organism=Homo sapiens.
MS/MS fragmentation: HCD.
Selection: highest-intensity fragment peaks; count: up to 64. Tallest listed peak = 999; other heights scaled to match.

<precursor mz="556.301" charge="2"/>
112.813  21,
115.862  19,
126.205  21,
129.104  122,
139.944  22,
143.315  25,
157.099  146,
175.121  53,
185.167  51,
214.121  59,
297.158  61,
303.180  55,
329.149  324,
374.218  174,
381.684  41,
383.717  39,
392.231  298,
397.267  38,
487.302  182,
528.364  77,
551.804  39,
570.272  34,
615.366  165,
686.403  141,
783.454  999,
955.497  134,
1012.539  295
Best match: VGGDPAQLAQR
P(correct): 99%
Close rivals: -
Mods: none | Matched intensity: 81% | Source protein: Syntaxin-7 (STX7, O15400) | Position in protein: 7-17 | Species: Homo sapiens | Neutral mass: 1110.587 Da
Matched peaks:
m/z 175.121: y1
m/z 303.180: y2
m/z 374.218: y3
m/z 487.302: y4
m/z 615.366: y5
m/z 686.403: y6
m/z 783.454: y7
m/z 392.231: y7 2+
m/z 955.497: y9
m/z 157.099: b2
m/z 214.121: b3
m/z 329.149: b4
m/z 383.717: y7-NH3 2+
m/z 129.104: a2
m/z 297.158: internal PAQ